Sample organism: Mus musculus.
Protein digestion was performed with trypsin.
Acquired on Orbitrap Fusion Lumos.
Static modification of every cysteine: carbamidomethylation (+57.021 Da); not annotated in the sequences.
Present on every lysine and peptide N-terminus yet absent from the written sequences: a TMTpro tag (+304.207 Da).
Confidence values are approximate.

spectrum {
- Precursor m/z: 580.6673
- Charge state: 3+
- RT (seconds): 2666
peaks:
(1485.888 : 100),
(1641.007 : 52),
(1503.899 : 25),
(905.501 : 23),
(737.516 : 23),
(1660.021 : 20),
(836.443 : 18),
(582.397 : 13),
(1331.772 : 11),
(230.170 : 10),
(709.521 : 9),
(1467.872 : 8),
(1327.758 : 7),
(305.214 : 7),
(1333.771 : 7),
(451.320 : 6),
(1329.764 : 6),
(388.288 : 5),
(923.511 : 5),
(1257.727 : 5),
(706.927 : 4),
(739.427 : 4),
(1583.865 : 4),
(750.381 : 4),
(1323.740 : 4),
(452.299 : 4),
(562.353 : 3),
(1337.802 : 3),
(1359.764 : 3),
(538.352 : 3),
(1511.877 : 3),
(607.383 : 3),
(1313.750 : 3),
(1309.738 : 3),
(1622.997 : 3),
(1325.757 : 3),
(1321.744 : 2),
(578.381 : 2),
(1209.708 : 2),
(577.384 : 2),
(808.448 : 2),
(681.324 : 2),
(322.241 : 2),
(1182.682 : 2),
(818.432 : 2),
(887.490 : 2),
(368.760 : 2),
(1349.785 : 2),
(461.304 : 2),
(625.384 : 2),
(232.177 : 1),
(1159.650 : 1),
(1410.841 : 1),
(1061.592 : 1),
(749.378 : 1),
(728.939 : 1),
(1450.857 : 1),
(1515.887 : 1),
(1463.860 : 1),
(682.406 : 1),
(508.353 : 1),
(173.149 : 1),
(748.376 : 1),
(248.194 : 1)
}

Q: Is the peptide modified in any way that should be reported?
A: Affirmative: phosphorylation on S3.

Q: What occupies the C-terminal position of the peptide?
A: K = lysine.

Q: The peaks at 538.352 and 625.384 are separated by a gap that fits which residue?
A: Spacing 87.032 -> serine (S), residue mass 87.032.

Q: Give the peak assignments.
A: y1 +K = 451.320 | y2 +S = 538.352 | y3 +S = 625.384 | y4 +G = 682.406 | y5 +G = 739.427 | b1 +K = 737.516 | y6-H3PO4 = 808.448 | y7-H3PO4 = 905.501 | b3-H3PO4^2+ = 452.299 | a1 = 709.521 | tag ion = 305.214

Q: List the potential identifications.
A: KPS(ph)GGSSK [almost certain]

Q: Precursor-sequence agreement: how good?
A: m/z (calc) = 580.6673; error = 0.0 ppm.

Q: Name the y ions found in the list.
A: y1, y2, y3, y4 and y5.

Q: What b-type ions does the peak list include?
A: b1.